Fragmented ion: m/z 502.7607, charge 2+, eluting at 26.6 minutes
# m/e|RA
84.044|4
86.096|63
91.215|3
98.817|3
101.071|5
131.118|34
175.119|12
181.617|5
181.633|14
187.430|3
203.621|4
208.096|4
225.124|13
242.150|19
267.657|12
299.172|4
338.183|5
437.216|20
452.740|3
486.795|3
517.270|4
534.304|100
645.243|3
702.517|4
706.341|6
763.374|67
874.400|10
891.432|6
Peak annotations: 534.30 -> y4, 763.37 -> y7, 86.10 -> L/I immonium, 437.22 -> y8-H2O++, 242.15 -> b2, 225.12 -> b2-NH3, 175.12 -> y1, 267.66 -> y4++, 874.40 -> y8-NH3, 891.43 -> y8, 338.18 -> y2, 101.07 -> Q immonium, 84.04 -> Q-NH3 immonium, 299.17 -> b3
Best match: LQGGDPVYR
Match probability: 99%
Chemical formula: C44H69N13O14
Calculated mass: 1003.5087 Da
Precursor error: -1.8 ppm
Share of listed intensity explained: 78%
Backbone bonds with an ion: 6 of 8
Measured neutral mass: 1003.507 Da
Order taken from the database: G4-D5, P6-V7

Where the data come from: Sample species: Arabidopsis thaliana. Sample conditions: genotype: DCS3 overexpression (HA tag); treatment: immunoprecipitation bait DCS3 (HA tag). Peptides were generated by digestion with trypsin. Instrument: Orbitrap Fusion; fragmentation: HCD.